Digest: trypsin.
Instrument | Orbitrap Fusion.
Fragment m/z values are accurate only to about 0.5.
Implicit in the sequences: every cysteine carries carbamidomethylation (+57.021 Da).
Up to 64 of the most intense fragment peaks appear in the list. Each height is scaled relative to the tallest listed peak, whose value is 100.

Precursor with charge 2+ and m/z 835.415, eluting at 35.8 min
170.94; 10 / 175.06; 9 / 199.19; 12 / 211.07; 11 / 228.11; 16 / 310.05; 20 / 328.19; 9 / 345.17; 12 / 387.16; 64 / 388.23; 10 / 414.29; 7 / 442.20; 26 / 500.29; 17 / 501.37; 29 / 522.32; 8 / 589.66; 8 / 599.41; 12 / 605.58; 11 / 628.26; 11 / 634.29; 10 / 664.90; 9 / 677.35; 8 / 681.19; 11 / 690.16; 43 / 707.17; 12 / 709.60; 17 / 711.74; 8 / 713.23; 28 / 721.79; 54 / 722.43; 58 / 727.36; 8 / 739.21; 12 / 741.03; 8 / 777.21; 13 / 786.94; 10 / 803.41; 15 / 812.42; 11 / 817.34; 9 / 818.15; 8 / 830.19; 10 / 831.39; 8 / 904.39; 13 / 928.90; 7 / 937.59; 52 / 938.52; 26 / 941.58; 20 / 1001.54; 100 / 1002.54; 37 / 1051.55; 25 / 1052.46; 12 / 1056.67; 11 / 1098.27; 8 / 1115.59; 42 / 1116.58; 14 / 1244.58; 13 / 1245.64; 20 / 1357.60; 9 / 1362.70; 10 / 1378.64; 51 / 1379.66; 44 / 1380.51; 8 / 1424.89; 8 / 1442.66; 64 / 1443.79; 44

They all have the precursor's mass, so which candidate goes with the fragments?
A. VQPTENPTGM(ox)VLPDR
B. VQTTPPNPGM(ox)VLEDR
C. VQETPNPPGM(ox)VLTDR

Result: A, VQPTENPTGM(ox)VLPDR.

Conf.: very high, 99%
Identified fragments: 175.06: y1 | 387.16: y3 | 500.29: y4 | 599.41: y5 | 803.41: y7 | 904.39: y8 | 1001.54: y9 | 501.37: y9 2+ | 1115.59: y10 | 1244.58: y11 | 1442.66: y13 | 721.79: y13 2+ | 228.11: b2 | 211.07: b2-NH3 | 1362.70: b13-H2O | 388.23: y3 isotope | 1002.54: y9 isotope | 1116.58: y10 isotope | 1443.79: y13 isotope